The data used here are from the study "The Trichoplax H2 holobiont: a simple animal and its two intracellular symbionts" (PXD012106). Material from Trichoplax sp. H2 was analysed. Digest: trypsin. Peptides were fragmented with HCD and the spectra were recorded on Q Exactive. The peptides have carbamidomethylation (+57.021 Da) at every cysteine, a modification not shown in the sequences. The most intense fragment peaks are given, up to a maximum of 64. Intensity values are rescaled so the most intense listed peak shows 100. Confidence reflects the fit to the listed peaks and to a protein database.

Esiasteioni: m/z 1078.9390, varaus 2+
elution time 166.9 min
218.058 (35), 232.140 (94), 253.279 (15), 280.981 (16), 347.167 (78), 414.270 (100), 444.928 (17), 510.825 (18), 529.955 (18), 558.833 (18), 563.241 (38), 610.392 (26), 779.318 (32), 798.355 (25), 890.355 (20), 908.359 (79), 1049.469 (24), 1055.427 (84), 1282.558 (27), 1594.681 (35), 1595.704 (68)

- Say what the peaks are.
  232.14 (y2), 347.17 (y3), 563.24 (y5), 779.32 (y7), 908.36 (y8), 1055.43 (y9), 1282.56 (y11), 1594.68 (y14), 218.06 (b2), 890.36 (y8-18)

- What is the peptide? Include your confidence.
  GCEESPNTNLFETDTDDGR
Match probability: 99%

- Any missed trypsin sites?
  None.